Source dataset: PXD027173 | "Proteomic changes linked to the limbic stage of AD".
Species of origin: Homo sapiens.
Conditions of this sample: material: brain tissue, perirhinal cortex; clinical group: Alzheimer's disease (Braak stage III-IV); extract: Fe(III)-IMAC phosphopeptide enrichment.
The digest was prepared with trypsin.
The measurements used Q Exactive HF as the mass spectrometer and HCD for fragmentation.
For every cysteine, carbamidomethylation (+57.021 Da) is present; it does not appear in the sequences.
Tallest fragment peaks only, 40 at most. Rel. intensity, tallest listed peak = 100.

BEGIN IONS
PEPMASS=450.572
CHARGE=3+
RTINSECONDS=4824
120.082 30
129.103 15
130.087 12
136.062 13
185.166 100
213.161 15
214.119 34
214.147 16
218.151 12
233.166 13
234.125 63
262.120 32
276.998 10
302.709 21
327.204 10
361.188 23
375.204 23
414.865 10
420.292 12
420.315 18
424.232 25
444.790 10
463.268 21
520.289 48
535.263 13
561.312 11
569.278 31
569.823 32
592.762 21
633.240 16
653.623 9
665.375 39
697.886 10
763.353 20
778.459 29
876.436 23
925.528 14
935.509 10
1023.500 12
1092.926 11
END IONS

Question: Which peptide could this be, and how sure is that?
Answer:
1. IVNFLLQHS(+79.97)AK (prob. 99%)

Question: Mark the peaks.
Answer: a2 at 185.17 | int. NF-CO at 234.13 | y9-H3PO4++ at 520.29 | y6-H3PO4 at 665.38 | int. VN at 214.12 | int. NF at 262.12 | y10-H3PO4++ at 569.82 | y9++ at 569.28 | imm(F) at 120.08 | y7-H3PO4 at 778.46 | y4-H3PO4 at 424.23 | int. NFL at 375.20 | int. VNF at 361.19 | y7 at 876.44 | y8-H3PO4++ at 463.27 | y6 at 763.35 | y5-NH3 at 633.24 | b2 at 213.16 | y1-H2O at 129.10 | y8-H3PO4 at 925.53 | y1-NH3 at 130.09 | y2 at 218.15 | y8 at 1023.50 | b3 at 327.20

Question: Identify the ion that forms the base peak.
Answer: It is a2 at m/z 185.166: the first 2 residues (IV), charge 1+, minus CO.

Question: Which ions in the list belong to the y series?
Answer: y2, y6, y7, y8 and y9.

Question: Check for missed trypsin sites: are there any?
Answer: None present.